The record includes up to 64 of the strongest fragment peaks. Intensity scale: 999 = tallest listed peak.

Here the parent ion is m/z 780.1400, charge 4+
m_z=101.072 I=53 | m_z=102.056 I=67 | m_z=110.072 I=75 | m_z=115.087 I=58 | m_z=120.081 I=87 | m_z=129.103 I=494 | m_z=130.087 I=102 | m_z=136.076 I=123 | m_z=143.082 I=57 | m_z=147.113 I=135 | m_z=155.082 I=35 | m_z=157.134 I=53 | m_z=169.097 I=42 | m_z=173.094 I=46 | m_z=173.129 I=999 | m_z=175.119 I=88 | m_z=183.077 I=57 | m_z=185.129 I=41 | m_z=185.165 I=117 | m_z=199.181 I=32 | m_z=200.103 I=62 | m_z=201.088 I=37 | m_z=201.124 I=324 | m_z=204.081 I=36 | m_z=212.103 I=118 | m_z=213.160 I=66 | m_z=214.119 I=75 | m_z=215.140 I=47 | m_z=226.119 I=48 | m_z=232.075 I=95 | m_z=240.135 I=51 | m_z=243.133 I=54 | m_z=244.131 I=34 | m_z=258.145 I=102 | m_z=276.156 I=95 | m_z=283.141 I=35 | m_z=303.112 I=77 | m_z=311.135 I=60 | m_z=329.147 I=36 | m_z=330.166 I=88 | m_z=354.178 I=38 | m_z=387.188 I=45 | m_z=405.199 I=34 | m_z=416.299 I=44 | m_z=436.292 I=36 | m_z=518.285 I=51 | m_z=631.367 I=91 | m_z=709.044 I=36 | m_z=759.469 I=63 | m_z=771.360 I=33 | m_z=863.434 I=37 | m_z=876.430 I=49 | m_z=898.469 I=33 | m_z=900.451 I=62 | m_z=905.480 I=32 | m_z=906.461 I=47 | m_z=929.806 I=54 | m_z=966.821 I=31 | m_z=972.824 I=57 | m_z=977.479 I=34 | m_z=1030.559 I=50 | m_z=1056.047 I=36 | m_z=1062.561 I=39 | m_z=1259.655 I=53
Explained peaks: 102.056: immonium E | 129.103: y1-H2O | 130.087: y1-NH3 | 136.076: immonium Y | 147.113: y1 | 173.094: int EA-CO | 173.129: a2 | 183.077: int EA-H2O | 201.088: int EA | 201.124: b2 | 215.140: int LE-CO | 243.133: int LE | 244.131: int DK | 258.145: y2-H2O | 276.156: y2 | 330.166: b3 | 387.188: y3-H2O | 405.199: y3 | 518.285: y4 | 631.367: y5 | 759.469: y6 | 863.434: y21³⁺ | 906.461: y22³⁺ | 1056.047: y17²⁺ | 1259.655: y10
Best candidate: SLEAQ(+0.98)ADKYSTKEDKYEEEIKLLEEK (confidence 60%); else SLEAQADKYSTKEDKYEEEIKLLEEK with an M+1 precursor (confidence 25%)
Deamidation and a 13C precursor both add about 1 Da.
Taxon: Homo sapiens; Precursor neutral mass: 3116.531 Da

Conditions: The sample was taken from Homo sapiens. The sample: material: breast tumor biopsy tissue; clinical group: breast adenocarcinoma. Proteins were proteolysed with trypsin. For these spectra the fragmentation method was HCD.